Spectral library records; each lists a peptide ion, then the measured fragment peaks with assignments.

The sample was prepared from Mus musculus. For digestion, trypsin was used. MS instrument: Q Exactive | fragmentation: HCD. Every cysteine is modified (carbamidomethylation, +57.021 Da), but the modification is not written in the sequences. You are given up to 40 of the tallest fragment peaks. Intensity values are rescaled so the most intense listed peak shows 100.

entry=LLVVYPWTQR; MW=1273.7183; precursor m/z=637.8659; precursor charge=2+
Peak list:
91.7844;8
120.0807;5
129.1022;13
136.0756;14 imm(Y)
147.1129;5
171.1486;15 internal VV-CO
175.1191;7 y1
183.1490;6
185.1651;5 internal LV-CO
187.1077;3
199.1439;14 internal VV
199.1801;63 a2
213.1594;8 internal LV
226.1180;5
227.1749;100 b2
244.1281;4
277.1528;3
281.2215;6
312.2289;8 internal LVV
326.2430;42 b3
344.1819;11 y5²⁺
362.2064;6 internal VVY
376.2211;6
390.2386;6
397.3174;4 a4
404.2243;4 y3
425.3109;7 b4
425.7112;8 y6²⁺
426.2137;9
489.3067;4
520.3102;4
590.3046;5 y4
670.3273;5 y5-NH3
687.3551;87 y5
795.4368;10
833.3848;4 y6-NH3
850.4194;57 y6
896.4809;8
949.4877;44 y7
1048.5575;26 y8
How sure: secure, 99%

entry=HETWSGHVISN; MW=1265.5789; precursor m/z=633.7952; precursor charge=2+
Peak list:
91.7805;10
110.0716;72 imm(H)
129.1023;22
132.0772;9
133.0606;10 y1
147.1128;19
199.1802;12
201.1235;8 internal IS
219.1494;9
220.0927;18 y2
227.1756;12
239.1134;13 a2
244.1666;9
249.0983;9 b2-H2O
260.1969;25
261.1559;9
267.1081;27 b2
275.0799;11
276.1342;8
304.1657;19
331.2350;8
341.2205;9
347.2085;8
375.2039;28
388.2555;16
389.2186;7
404.1779;34
408.2237;8
418.1766;100 b7²⁺
453.7162;17
460.2903;8
467.7115;47 b8²⁺
468.7228;7
524.2563;14 b9²⁺
535.3237;12
624.7915;8 precursor-H2O²⁺
698.2896;12 b6
807.3714;10
835.3466;12 b7
993.4520;8
How sure: secure, 99%

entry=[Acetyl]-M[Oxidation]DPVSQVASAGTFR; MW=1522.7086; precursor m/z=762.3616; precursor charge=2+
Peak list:
107.5700;28
120.0810;60 imm(F)
129.1019;50
135.0755;27
136.0755;59
169.1335;72
173.5707;27
175.1192;34 y1
185.1650;32
190.0523;47 b1
191.2674;33
192.5345;30
230.1134;35 internal ASA
284.1580;36 internal PVS
322.3560;29
365.7566;28
455.3567;31
473.2059;36
480.2584;54 y4
551.2899;34 y5
709.3599;80 y7
752.3657;37
771.3187;43
808.4391;44 y8
989.4457;37
1023.5036;100 y10
1086.2927;39
1096.5179;42
1510.7172;36
How sure: secure, 99%